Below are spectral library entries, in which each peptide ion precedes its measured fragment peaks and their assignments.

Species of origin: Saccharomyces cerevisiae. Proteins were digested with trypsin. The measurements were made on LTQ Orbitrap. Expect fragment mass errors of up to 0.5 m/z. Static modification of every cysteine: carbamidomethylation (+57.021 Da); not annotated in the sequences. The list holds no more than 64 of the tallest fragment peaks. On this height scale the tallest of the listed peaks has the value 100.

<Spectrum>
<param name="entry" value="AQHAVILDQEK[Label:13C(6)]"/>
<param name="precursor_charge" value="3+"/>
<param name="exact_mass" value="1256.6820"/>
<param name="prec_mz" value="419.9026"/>
<Mz>233.22 240.18 254.30 260.27 274.17 288.29 296.82 302.20 310.63 311.46 313.79 316.16 319.69 347.67 355.08 356.20 368.14 369.56 370.31 371.12 374.51 376.18 376.99 388.93 393.33 395.06 396.02 397.69 402.27 404.48 407.39 408.25 410.57 411.45 413.12 442.03 448.13 468.05 472.94 473.76 484.33 507.44 513.47 519.37 520.47 522.12 530.00 543.42 544.43 547.48 549.07 553.09 555.97 573.30 586.70 587.53 620.39 626.38 637.69 638.42 639.41 739.50 750.97 751.66</Mz>
<I>4 19 9 3 4 6 100 5 24 3 5 3 58 8 5 35 3 9 20 9 6 42 3 3 3 4 4 3 8 7 3 22 21 6 3 4 3 3 16 4 4 64 13 84 3 3 4 6 3 3 5 25 3 3 5 6 45 15 18 86 3 3 4 11</I>
<ann>"" "" "b5^2+" "" "" "" "" "" "b6^2+ or y5-H2O^2+" "" "" "" "y5^2+" "" "" "" "" "" "" "" "" "y6^2+" "" "" "" "" "" "" "" "" "" "b4" "y3" "y3 isotope" "" "" "" "" "" "" "" "b5" "" "" "" "" "" "" "" "" "" "" "" "" "" "" "b6" "" "" "y5" "y5 isotope" "" "" "y6"</ann>
</Spectrum>
Confidence: 95%